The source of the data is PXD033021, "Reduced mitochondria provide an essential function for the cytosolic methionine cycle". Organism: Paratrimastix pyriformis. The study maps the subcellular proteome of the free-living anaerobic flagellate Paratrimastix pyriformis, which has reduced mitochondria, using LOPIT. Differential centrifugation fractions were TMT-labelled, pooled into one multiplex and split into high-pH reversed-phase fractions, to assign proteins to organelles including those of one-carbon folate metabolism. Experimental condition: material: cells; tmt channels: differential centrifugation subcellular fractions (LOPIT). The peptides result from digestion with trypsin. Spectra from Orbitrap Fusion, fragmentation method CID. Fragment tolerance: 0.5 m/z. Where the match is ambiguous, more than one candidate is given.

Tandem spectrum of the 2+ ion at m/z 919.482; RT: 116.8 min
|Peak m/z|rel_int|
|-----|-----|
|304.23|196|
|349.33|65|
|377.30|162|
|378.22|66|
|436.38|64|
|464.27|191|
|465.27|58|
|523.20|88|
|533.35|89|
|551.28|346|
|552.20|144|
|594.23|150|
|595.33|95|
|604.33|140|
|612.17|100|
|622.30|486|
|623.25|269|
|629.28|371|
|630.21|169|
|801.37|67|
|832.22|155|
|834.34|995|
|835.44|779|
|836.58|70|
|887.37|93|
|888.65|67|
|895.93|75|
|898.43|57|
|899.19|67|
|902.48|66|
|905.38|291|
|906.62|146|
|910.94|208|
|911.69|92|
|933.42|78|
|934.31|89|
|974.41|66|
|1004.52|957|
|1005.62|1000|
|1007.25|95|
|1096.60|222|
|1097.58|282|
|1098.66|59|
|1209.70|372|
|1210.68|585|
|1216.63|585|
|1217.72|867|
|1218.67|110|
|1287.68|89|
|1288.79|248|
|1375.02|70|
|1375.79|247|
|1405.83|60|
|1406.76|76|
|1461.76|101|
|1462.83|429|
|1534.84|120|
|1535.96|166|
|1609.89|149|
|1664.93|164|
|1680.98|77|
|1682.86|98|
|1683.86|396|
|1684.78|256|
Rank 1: (+229.16)-FSSAPDVYLPVEER, probability 0.99
Mods: a TMT 6/10/11-plex tag on the N-terminus
Chemical formula: C81[13C]4H129N18[15N]O26
Matched intensity: 46%
Bonds covered: 10 of 13
Protein match: Pre-mRNA-processing factor 17 (PAPYR_11508, A0ABQ8U971)
Organism: Paratrimastix pyriformis
Residues the ladder does not order: P5-D6, P10-V11, E13-R14
Assignments:
y2 304.23
a1 349.33
b1 377.30
a2 436.38
b2 464.27
b2 iso1 465.27
a3 523.20
b3-H2O 533.35
b3 551.28
b3 iso1 552.20
a4 594.23
b4-H2O 604.33
b4 622.30
y5 629.28
y5 iso1 630.21
b6 834.34
y7-H2O 887.37
y7 905.38
b7 933.42
y8 1004.52
b8 1096.60
b9 1209.70
y10 1216.63
y11 1287.68
b11 1405.83
y13 1461.76
b12 1534.84